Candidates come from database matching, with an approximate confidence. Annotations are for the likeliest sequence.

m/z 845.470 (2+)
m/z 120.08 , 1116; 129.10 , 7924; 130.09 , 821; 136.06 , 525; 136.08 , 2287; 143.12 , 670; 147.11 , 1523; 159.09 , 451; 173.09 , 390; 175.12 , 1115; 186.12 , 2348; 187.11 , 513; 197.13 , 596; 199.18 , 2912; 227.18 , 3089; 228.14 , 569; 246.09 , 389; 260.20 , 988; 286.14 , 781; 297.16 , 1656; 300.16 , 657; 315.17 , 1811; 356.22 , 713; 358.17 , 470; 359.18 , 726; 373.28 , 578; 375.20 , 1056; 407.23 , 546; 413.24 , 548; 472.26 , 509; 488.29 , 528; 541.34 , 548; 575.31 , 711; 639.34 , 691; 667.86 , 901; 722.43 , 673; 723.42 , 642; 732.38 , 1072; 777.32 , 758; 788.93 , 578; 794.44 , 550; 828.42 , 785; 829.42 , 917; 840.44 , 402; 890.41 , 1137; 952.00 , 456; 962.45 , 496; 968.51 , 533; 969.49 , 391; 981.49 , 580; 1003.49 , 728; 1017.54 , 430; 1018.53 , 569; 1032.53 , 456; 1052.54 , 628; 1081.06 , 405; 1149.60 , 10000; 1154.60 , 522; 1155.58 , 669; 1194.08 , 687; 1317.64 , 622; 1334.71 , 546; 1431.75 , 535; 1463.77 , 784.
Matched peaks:
1149.60	y10
129.10	y1-H2O
227.18	b2
199.18	a2
186.12	int(GK)
136.08	Y immonium
315.17	int(EGK)
297.16	int(EGK-H2O)
147.11	y1
732.38	y13 2+
260.20	y2
667.86	y12 2+
130.09	y1-NH3
1463.77	y13
356.22	b3
575.31	y10 2+
639.34	y11 2+
722.43	y5
300.16	int(LEG)
1052.54	y9
1317.64	b12
981.49	y8
373.28	y3
788.93	y14 2+
413.24	b4
541.34	b5
1334.71	y12
968.51	b10
1154.60	b11
159.09	W immonium
Call: ILEGKPAGSDWYLLK
Probability: 0.99
Competing matches: nothing close
Mods: none
Formula: C80H124N18O22
Intensity explained: 69%
Backbone bonds with an ion: 12 of 14
Source protein: Aldehyde:ferredoxin oxidoreductase (SAMN02745219_01163, A0A1M6EA57)
Measured neutral mass: 1688.925 Da
Cleavage: one end was not made by the enzyme
Order not shown by the fragments: G8-D10

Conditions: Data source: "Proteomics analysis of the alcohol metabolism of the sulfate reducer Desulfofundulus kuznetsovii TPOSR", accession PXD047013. Derived from Desulfofundulus sp. TPOSR. Sample details: strain: TPOSR (DSM 110707); genome: GCF_011393055.1; material: cells; treatment: lactate (20 mM) as electron donor; time: mid-exponential phase. Enzyme used for proteolysis: trypsin. Instrument = Orbitrap Exploris 480; fragmentation = HCD.